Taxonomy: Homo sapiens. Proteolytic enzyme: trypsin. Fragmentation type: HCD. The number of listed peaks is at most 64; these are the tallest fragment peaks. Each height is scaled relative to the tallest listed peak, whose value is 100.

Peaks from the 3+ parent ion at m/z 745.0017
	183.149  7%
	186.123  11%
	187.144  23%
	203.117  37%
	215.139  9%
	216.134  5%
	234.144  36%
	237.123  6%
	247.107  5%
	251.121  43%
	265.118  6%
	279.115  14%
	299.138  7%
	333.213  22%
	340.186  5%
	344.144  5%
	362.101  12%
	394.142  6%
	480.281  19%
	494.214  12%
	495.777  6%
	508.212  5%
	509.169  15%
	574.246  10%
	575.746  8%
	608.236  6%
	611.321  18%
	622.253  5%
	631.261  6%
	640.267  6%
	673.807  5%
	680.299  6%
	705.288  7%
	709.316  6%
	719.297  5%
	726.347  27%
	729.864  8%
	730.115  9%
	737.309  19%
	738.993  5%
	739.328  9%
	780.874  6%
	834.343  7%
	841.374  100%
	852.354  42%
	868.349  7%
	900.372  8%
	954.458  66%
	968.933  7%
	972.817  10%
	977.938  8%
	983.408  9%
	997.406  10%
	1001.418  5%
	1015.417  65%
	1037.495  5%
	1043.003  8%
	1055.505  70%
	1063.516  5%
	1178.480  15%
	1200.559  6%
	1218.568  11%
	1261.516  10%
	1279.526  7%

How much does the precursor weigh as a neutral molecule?
Evaluating 3 × (m/z − 1.00728) gives 2231.983 Da.

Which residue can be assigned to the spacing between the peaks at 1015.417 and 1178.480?
A residue mass of 163.063, that of tyrosine (Y), matches the observed gap of 163.063.

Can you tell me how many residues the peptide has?
A total of 19 residues.

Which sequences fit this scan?
FMGKTDGDYYTLDDMFVSK, firm

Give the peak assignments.
186.123 internal-GK, 187.144 internal-TL-CO, 215.139 internal-TL, 216.134 y2-H2O, 234.144 y2, 237.123 internal-YT-CO, 247.107 internal-YT-H2O, 251.121 a2, 265.118 internal-YT, 279.115 b2, 333.213 y3, 344.144 internal-LDD, 362.101 internal-DDM, 394.142 internal-DMF, 480.281 y4, 508.212 b9 2+, 509.169 internal-DDMF, 611.321 y5, 631.261 b11-H2O 2+, 640.267 b11 2+, 680.299 b6, 709.316 y6-NH3, 726.347 y6, 738.993 precursor-H2O 3+, 739.328 precursor-NH3 3+, 834.343 b8-H2O, 841.374 y7, 852.354 b8, 868.349 b15-H2O 2+, 954.458 y8, 968.933 y17-H2O 2+, 977.938 y17 2+, 997.406 b9-H2O, 1015.417 b9, 1037.495 y9-H2O, 1055.505 y9, 1178.480 b10, 1200.559 y10-H2O, 1218.568 y10, 1261.516 b11-H2O, 1279.526 b11

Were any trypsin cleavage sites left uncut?
The sequence shows 1: after K4.

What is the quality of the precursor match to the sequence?
The computed m/z is 744.9991; the error is therefore +3.5 ppm.